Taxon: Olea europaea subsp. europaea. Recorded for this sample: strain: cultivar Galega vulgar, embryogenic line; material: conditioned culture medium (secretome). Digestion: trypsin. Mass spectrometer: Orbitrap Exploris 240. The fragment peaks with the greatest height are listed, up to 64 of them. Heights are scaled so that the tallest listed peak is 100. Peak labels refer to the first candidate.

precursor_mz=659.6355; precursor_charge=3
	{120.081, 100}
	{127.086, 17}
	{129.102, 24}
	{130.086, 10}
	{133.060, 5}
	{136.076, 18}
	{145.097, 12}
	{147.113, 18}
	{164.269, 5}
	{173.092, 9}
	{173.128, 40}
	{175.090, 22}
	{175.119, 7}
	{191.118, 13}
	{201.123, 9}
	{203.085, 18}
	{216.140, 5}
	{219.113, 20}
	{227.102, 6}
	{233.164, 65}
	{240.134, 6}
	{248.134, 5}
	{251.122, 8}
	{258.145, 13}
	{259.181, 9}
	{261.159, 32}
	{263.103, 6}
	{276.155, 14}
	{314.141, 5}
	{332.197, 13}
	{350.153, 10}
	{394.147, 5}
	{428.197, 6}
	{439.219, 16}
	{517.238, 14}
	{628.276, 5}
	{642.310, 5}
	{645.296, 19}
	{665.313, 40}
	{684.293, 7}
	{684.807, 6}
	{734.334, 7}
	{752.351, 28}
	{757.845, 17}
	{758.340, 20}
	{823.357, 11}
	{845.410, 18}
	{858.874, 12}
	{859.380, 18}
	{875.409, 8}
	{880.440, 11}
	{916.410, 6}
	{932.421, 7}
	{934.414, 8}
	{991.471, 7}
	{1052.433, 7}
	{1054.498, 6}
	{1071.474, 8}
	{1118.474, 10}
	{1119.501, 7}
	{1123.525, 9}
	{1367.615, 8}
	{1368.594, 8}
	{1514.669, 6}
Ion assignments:
m/z 147.11: y1
m/z 276.16: y2
m/z 439.22: y3
m/z 665.31: y5
m/z 752.35: y6
m/z 880.44: y7
m/z 1123.53: y9
m/z 1367.62: y11
m/z 684.29: y11++
m/z 1514.67: y12
m/z 757.85: y12++
m/z 823.36: y13++
m/z 858.87: y14++
m/z 932.42: y15++
m/z 261.16: b2
m/z 332.20: b3
m/z 129.10: y1-H2O
m/z 130.09: y1-NH3
m/z 258.15: y2-H2O
m/z 734.33: y6-H2O
m/z 991.47: y8-NH3
m/z 233.16: a2
m/z 175.09: internal AM-CO
m/z 191.12: internal FA-CO
m/z 203.09: internal AM
m/z 219.11: internal FA
m/z 227.10: internal PE
m/z 263.10: internal FD
m/z 350.15: internal FAM
m/z 394.15: internal MFD
m/z 120.08: F immonium
m/z 136.08: Y immonium
m/z 758.34: y12++ isotope
m/z 859.38: y14++ isotope
Top hit: IFAMFDEDQKSPEYEK, high, 99%
Modified residues: none | Matched intensity: 69% | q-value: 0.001 | Measured neutral mass: 1975.885 Da | Cleavage: one end was not made by the enzyme | Order taken from the database: D6-E7, D8-Q9, P12-E13